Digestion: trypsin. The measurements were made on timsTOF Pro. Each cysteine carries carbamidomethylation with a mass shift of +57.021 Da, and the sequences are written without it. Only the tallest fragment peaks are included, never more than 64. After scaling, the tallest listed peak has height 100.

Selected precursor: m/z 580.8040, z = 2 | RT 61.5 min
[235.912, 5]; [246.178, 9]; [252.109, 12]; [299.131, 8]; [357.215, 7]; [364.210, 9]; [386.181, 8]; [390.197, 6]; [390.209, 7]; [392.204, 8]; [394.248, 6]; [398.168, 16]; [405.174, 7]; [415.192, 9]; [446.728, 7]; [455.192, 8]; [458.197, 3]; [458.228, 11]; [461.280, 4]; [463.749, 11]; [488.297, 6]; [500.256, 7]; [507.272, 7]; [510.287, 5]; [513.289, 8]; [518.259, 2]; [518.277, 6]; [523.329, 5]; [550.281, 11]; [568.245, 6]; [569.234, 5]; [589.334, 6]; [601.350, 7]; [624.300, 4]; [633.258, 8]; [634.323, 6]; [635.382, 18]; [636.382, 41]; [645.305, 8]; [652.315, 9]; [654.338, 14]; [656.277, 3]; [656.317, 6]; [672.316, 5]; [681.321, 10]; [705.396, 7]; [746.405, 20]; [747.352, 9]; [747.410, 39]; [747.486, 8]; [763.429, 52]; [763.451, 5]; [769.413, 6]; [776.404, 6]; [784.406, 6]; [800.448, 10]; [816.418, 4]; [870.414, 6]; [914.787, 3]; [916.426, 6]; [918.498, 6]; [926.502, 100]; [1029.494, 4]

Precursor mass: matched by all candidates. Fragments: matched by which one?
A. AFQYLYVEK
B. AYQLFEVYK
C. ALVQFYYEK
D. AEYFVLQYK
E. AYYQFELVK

Choice E, AYYQFELVK. The counts of b and y ions that match are 0 for A, 2 for B, 0 for C, 0 for D and 6 for E.

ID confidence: 95%
Explained peaks: 926.50 [y7], 763.43 [y6], 746.41 [y6-NH3], 635.38 [y5], 398.17 [b3], 463.75 [y7++], 246.18 [y2], 455.19 [int YYQ], 405.17 [int QFE], 390.20 [int FEL], 488.30 [y4], 656.28 [b5-NH3], 518.26 [int QFEL]